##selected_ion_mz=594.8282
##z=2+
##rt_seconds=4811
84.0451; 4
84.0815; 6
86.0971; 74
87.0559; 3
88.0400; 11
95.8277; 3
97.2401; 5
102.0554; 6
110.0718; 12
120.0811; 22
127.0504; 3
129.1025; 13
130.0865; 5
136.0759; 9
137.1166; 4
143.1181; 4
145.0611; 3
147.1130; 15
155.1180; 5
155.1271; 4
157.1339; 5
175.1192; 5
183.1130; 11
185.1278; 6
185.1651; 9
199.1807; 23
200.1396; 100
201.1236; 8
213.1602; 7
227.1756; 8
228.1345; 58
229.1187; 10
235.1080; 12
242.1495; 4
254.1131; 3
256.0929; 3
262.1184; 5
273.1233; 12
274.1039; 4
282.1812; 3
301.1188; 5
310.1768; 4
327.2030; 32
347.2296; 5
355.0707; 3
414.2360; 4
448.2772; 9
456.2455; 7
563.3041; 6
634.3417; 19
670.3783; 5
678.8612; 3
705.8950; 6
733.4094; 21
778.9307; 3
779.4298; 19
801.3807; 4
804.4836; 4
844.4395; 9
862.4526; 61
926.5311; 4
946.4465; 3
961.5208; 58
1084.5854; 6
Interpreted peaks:
- 147.1130: y1
- 347.2296: y3
- 448.2772: y4
- 563.3041: y5
- 634.3417: y6
- 733.4094: y7
- 862.4526: y8
- 961.5208: y9
- 228.1345: b2
- 327.2030: b3
- 456.2455: b4
- 129.1025: y1-H2O
- 130.0865: y1-NH3
- 844.4395: y8-H2O
- 310.1768: b3-NH3
- 87.0559: a1
- 200.1396: a2
- 183.1130: int(SL-H2O)
- 185.1651: int(LV-CO)
- 201.1236: int(SL)
- 213.1602: int(LV)
- 229.1187: int(VE)
- 84.0451: imm(E-H2O)
- 84.0815: imm(K-NH3)
- 86.0971: imm(L/I)
- 102.0554: imm(E)
Match: NLVEVAN(+0.98)TSLK (near certain)
Modifications: deamidation on N7 | Chemical formula: C51H89N13O19 | Calculated monoisotopic mass: 1187.6398 Da | Bond coverage: 8 of 10 | Protein match: Chaperonin containing TCP1 subunit 6 (CCT6, Q9VXQ5) | Protein's organism: Drosophila melanogaster | Precursor neutral mass: 1187.642 Da | Order not fixed by the main ion series: N1-L2, S9-L10

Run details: Species: Drosophila melanogaster. Proteolysis: trypsin. Fragmentation: HCD; instrument: Q Exactive Plus.